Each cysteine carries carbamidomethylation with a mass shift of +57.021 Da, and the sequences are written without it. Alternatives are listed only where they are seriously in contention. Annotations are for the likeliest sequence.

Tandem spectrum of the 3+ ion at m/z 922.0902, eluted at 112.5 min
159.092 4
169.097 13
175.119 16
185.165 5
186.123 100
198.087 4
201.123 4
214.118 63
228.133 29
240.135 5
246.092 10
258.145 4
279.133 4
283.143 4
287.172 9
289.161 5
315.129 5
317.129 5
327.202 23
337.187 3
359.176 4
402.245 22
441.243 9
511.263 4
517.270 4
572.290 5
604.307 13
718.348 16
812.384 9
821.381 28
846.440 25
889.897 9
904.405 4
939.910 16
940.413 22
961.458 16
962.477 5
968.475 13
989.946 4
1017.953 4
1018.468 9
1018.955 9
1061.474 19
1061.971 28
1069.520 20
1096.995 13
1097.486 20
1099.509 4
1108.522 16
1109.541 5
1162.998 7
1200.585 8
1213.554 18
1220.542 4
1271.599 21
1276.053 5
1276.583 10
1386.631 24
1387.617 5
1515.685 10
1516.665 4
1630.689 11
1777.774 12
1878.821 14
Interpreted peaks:
175.119 y1 +R
289.161 y2 +N
402.245 y3 +I
517.270 y4 +D
604.307 y5 +S
718.348 y6 +N
846.440 y7 +K
961.458 y8 +D
1108.522 y9 +F
1271.599 y10 +Y
1386.631 y11 +D
1515.685 y12 +E
1630.689 y13 +D
1777.774 y14 +F
1878.821 y15 +T
939.910 y15++
1017.953 y17++ +GV
1061.474 y18++ +S
1096.995 y19++ +A
1276.053 y22++ +LNM
214.118 b2 +NV
327.202 b3 +L
441.243 b4 +N
572.290 b5 +M
186.123 a2
201.123 internal-VT
228.133 internal-LN
240.135 internal-GVT-H2O
246.092 internal-NM
258.145 internal-GVT
317.129 internal-NMA
359.176 internal-LNM
940.413 y15++ M+1
1061.971 y18++ M+1
Proposed sequence: NVLNMASGVTFDEDYFDKNSDINR
Reliability: secure, 99%
Runners-up: nothing close
Calculated mass: 2763.2446 Da
Precursor error: +1.5 ppm
Share of listed intensity explained: 70%
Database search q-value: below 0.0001
From protein: 6-aminohexanoate-dimer hydrolase, putative (SPO0810, Q5LV92)
Location: 167-190
Organism: Ruegeria pomeroyi

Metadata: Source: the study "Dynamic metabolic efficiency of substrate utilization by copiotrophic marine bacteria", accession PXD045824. The study covers Alteromonas macleodii and Ruegeria pomeroyi DSS-3. Sample details: strain: DSS-3; material: cells; medium: acetate. Digestion: trypsin. The instrument was Orbitrap Fusion.